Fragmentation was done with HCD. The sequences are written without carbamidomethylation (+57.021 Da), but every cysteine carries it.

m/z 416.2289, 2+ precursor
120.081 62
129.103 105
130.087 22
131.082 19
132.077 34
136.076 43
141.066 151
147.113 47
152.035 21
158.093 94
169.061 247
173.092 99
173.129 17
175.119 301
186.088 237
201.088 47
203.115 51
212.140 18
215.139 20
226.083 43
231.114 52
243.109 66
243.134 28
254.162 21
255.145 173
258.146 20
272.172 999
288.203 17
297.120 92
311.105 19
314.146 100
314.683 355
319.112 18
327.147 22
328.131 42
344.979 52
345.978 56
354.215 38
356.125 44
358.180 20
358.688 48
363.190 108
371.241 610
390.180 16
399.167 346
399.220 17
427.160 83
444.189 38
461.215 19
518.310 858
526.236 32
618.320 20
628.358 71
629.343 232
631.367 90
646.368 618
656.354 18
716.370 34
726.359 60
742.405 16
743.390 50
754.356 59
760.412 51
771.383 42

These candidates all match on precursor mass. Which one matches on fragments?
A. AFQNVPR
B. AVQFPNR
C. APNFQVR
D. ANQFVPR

Candidate D. b and y ions matched to peaks: 5 for A, 2 for B, 2 for C and 9 for D.

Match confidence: firm
Fragment assignments:
imm. F 120.081
a2 158.093
b2-NH3 169.061
y1 175.119
b2 186.088
internal NQ 243.109
y2-H2O 254.162
y2-NH3 255.145
y2 272.172
b3-NH3 297.120
b3 314.146
y3-NH3 354.215
y3 371.241
internal NQF 390.180
b4-NH3 444.189
b4 461.215
y4 518.310
y5-NH3 629.343
y5 646.368
y6-NH3 743.390
y6 760.412